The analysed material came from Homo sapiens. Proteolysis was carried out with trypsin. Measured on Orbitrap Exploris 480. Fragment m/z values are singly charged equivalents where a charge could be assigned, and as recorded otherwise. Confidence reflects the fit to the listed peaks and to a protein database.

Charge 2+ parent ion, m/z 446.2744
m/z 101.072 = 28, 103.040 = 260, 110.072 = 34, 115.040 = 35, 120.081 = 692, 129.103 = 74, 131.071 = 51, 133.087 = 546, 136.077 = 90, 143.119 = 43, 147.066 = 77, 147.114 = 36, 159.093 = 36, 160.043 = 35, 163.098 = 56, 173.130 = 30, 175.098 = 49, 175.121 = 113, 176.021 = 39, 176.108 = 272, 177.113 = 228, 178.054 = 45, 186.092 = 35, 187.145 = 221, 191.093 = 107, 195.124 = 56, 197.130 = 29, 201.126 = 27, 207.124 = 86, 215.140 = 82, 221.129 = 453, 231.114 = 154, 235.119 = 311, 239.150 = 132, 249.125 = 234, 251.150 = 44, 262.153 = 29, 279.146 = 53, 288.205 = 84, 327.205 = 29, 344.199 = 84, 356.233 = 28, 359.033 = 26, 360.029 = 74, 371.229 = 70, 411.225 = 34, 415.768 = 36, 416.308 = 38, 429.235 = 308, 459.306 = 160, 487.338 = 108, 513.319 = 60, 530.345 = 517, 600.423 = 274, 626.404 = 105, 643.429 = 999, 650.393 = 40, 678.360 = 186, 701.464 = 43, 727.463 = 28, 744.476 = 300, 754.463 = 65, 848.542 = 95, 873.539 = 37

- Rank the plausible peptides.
  FTLAK(carb)IR
Confidence: highly likely, 90%

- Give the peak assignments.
  F immonium (120.081) | y1 (175.121) | int. TL-CO (187.145) | int. TL-H2O (197.130) | int. TL (215.140) | a2 (221.129) | b2-H2O (231.114) | b2 (249.125) | y2 (288.205) | b3-H2O (344.199) | int. LAK(carb) (356.233) | y3 (459.306) | y4-NH3 (513.319) | y4 (530.345) | y5-NH3 (626.404) | y5 (643.429) | y6 (744.476)